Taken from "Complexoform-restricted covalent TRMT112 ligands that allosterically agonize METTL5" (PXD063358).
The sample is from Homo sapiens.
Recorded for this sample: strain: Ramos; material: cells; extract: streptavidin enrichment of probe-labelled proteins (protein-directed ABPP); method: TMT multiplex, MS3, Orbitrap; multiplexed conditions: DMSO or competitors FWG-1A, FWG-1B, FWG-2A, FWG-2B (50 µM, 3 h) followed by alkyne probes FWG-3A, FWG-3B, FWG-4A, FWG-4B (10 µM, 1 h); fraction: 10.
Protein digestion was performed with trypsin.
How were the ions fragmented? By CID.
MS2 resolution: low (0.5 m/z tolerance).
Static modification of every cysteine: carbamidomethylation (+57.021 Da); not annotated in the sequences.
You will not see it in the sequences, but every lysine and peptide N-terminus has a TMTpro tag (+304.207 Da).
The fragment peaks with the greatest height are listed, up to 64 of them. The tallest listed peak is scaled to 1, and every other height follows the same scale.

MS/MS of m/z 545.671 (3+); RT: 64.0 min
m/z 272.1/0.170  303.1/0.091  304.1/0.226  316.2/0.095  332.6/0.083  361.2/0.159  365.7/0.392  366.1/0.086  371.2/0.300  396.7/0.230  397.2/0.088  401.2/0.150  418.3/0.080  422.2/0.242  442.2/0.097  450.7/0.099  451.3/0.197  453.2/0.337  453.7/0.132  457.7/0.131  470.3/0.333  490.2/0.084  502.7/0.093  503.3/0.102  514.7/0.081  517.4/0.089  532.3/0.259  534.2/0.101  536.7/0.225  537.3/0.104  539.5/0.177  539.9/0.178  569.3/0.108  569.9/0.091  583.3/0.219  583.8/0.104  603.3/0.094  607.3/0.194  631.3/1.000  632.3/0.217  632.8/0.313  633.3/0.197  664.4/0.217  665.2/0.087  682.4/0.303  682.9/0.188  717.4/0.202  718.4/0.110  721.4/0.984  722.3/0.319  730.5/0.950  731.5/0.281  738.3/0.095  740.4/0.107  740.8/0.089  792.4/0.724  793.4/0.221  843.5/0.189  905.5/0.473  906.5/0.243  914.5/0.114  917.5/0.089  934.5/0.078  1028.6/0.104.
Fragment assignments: b(3) 631.3; y(7) 721.4; b(4) 730.5; y(8) 792.4; y(9) 905.5; y(9) 2+ 453.2; y(4) 470.3; y(7) isotope 722.3; b(10) 2+ 632.8; b(11) 2+ 682.4; y(3) 371.2; b(4) isotope 731.5; b(2) 532.3; y(9) isotope 906.5; y(8) 2+ 396.7; y(5) 2+ 304.1; y(8) isotope 793.4; b(9) 2+ 583.3; y(6) 664.4; b(3) isotope 632.3; y(5) 607.3; b(5) 843.5; p-H2O 3+ 539.9; y(2) 272.1; y(7) 2+ 361.2; b(6) 2+ 457.7; b(6) 914.5; b(8) 1028.6; y(10) 2+ 503.3; y(6) isotope 665.2; y(6) 2+ 332.6; b(1) 418.3
Peptide matches:
- INVVLAGGHVVPR | secure
Modifications: only the fixed ones | Monoisotopic mass: 1633.9952 Da | Share of listed intensity explained: 70% | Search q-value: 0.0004 | From protein: PAS domain-containing serine/threonine-protein kinase (PASK, Q96RG2)